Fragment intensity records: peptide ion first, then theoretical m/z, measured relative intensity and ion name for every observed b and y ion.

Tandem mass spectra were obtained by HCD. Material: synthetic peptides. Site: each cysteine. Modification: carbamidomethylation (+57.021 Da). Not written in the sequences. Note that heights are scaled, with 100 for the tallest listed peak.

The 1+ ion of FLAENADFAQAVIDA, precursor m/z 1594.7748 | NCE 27
461.239 10 [b4]
575.282 11 [b5]
616.330 13 [y6]
646.320 18 [b6]
761.346 52 [b7]
908.415 41 [b8]
979.452 54 [b9]
1107.510 51 [b10]
1178.548 100 [b11]
1277.616 56 [b12]
1390.700 12 [b13]

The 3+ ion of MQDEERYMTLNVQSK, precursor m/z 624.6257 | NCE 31
147.113 8 [y1]
234.145 24 [y2]
260.106 21 [b2]
362.203 14 [y3]
375.133 4 [b3]
395.163 2 [b6^2+]
461.272 8 [y4]
476.695 3 [b7^2+]
575.315 16 [y5]
592.739 1 [b9^2+]
620.329 6 [y10^2+]
684.851 20 [y11^2+]
688.399 10 [y6]
706.303 1 [b11^2+]
749.372 20 [y12^2+]
789.446 13 [y7]
806.885 100 [y13^2+]
870.915 40 [y14^2+]
920.487 3 [y8]
952.383 4 [b7]
1184.471 2 [b9]

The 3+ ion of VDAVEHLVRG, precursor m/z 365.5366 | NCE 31
215.103 12 [b2]
232.140 11 [y2]
286.140 19 [b3]
291.180 70 [y5^2+]
331.209 35 [y3]
355.701 26 [y6^2+]
405.235 35 [y7^2+]
440.754 33 [y8^2+]
444.293 68 [y4]
498.267 33 [y9^2+]
581.352 94 [y5]
710.394 100 [y6]
809.463 22 [y7]

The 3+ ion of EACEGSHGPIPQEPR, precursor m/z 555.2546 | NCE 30
175.119 3 [y1]
201.087 4 [b2]
272.172 27 [y2]
313.666 45 [y5^2+]
361.118 3 [b3]
401.214 5 [y3]
447.246 1 [y8^2+]
515.775 9 [y9^2+]
529.273 13 [y4]
559.291 3 [y10^2+]
587.802 28 [y11^2+]
626.326 100 [y5]
652.323 23 [y12^2+]
732.338 28 [y13^2+]
767.857 9 [y14^2+]
836.462 12 [y7]
893.484 19 [y8]
1038.431 1 [b10]

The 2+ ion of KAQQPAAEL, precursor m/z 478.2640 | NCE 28
132.102 67 [y1]
200.139 1 [b2]
228.632 1 [b4^2+]
261.145 12 [y2]
277.158 21 [b5^2+]
312.677 22 [b6^2+]
328.198 8 [b3]
332.182 6 [y3]
348.195 6 [b7^2+]
403.219 1 [y4]
412.717 5 [b8^2+]
456.257 36 [b4]
500.271 27 [y5]
553.309 2 [b5]
624.346 49 [b6]
628.330 2 [y6]
695.383 100 [b7]
824.426 96 [b8]

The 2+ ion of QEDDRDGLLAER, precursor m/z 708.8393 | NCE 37
175.119 100 [y1]
258.108 5 [b2]
304.162 9 [y2]
375.199 22 [y3]
465.262 72 [y8^2+]
488.283 22 [y4]
522.775 91 [y9^2+]
557.262 6 [b10^2+]
580.289 25 [y10^2+]
601.367 7 [y5]
644.263 6 [b5]
644.810 4 [y11^2+]
658.388 66 [y6]
759.290 15 [b6]
773.415 29 [y7]
816.312 3 [b7]
929.396 9 [b8]
1042.480 6 [b9]
1113.517 5 [b10]
1242.560 11 [b11]

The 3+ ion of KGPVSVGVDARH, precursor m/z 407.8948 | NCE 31
156.077 17 [y1]
186.124 5 [b2]
192.111 17 [y3^2+]
235.142 1 [b5^2+]
249.625 11 [y4^2+]
283.176 2 [b3]
299.159 7 [y5^2+]
312.178 4 [y2]
313.187 5 [b7^2+]
327.670 11 [y6^2+]
382.245 14 [b4]
383.215 65 [y3]
420.720 2 [y8^2+]
469.277 42 [b5]
498.242 100 [y4]
518.780 1 [y10^2+]
533.804 1 [b11^2+]
568.345 5 [b6]
597.310 13 [y5]
625.367 32 [b7]
654.332 71 [y6]
724.435 1 [b8]
753.400 8 [y7]
839.462 2 [b9]
840.432 15 [y8]
939.501 4 [y9]

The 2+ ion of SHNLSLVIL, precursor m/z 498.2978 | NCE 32
132.102 31 [y1]
225.098 20 [b2]
245.186 45 [y2]
326.674 2 [b6^2+]
339.141 20 [b3]
452.225 34 [b4]
539.257 29 [b5]
652.341 75 [b6]
751.410 100 [b7]
864.494 6 [b8]

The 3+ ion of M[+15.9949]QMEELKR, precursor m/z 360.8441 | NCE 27
152.111 5 [y2^2+]
175.119 48 [y1]
208.653 100 [y3^2+]
273.174 11 [y4^2+]
276.101 11 [b2]
303.214 61 [y2]
337.695 41 [y5^2+]
403.215 82 [y6^2+]
407.142 5 [b3]
416.298 41 [y3]
467.245 7 [y7^2+]
536.184 2 [b4]
545.341 43 [y4]
674.383 41 [y5]
805.424 5 [y6]

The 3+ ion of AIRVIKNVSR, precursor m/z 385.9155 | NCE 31
175.119 92 [y1]
185.128 7 [b2]
220.653 3 [b4^2+]
262.151 36 [y2]
302.182 5 [y5^2+]
341.230 21 [b3]
361.219 48 [y3]
398.264 9 [b7^2+]
408.259 4 [y7^2+]
440.298 41 [b4]
475.262 100 [y4]
486.309 18 [y8^2+]
542.851 14 [y9^2+]
553.382 36 [b5]
603.357 21 [y5]
681.477 19 [b6]

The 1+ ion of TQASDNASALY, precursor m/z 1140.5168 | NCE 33
230.114 100 [b2]
295.165 10 [y2]
301.151 69 [b3]
503.210 39 [b5]
617.253 40 [b6]
688.290 92 [b7]
775.322 36 [b8]
846.359 36 [b9]
959.443 17 [b10]

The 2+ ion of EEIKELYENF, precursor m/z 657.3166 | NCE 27
166.086 100 [y1]
259.092 29 [b2]
280.129 61 [y2]
372.177 7 [b3]
409.172 7 [y3]
500.271 6 [b4]
517.756 4 [b8^2+]
572.235 10 [y4]
574.777 4 [b9^2+]
629.314 12 [b5]
742.398 27 [b6]
905.461 23 [b7]
942.457 18 [y7]
1034.504 41 [b8]
1055.541 17 [y8]
1148.547 34 [b9]

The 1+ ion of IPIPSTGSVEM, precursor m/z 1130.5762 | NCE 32
211.144 28 [b2]
279.101 4 [y2]
324.228 9 [b3]
378.169 3 [y3]
421.281 6 [b4]
508.313 4 [b5]
522.223 1 [y5]
609.361 2 [b6]
623.271 7 [y6]
666.382 3 [b7]
710.303 2 [y7]
753.414 6 [b8]
807.355 100 [y8]
852.483 6 [b9]
920.439 4 [y9]
981.525 7 [b10]
1017.492 7 [y10]

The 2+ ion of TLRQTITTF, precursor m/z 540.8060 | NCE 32
166.086 89 [y1]
215.139 8 [b2]
267.134 94 [y2]
300.677 11 [b5^2+]
357.219 3 [b6^2+]
368.182 9 [y3]
371.240 13 [b3]
407.743 16 [b7^2+]
458.267 3 [b8^2+]
499.299 10 [b4]
600.346 62 [b5]
713.430 100 [b6]
814.478 77 [b7]
866.473 12 [y7]
915.526 36 [b8]
979.557 1 [y8]